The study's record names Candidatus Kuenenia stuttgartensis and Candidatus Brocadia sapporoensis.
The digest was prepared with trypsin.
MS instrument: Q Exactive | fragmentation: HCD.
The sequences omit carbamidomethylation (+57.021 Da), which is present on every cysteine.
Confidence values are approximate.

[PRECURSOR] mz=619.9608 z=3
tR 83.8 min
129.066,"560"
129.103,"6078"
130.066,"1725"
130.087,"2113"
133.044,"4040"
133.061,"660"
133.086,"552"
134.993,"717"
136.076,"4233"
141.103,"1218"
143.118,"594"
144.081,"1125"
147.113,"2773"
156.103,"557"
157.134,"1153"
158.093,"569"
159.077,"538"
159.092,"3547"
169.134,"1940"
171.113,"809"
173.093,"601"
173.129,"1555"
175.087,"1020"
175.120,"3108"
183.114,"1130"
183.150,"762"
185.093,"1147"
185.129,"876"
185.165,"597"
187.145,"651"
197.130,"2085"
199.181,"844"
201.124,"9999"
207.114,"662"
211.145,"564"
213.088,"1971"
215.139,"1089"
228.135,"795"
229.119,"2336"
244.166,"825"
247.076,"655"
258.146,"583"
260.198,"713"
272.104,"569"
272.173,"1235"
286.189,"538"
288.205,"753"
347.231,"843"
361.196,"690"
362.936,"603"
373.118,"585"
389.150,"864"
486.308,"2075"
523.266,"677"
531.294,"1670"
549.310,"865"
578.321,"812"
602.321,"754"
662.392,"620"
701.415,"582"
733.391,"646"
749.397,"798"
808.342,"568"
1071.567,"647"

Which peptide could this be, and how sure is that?
1. DLCPDWSGQHIW[Oxidation]SLK (0.90)

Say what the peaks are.
- 147.11: y1+
- 260.20: y2+
- 347.23: y3+
- 549.31: y4+
- 662.39: y5+
- 1071.57: y9+
- 229.12: b2+
- 389.15: b3+
- 129.10: y1-H2O+
- 130.09: y1-NH3+
- 531.29: y4-H2O+
- 201.12: a2+
- 373.12: CPD internal
- 133.04: imm. C(cam)
- 159.09: imm. W

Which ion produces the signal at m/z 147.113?
The peak at m/z 147.113 is the ion y1+, which here means the last residue (K), charge 1+.

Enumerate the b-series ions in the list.
b2 and b3.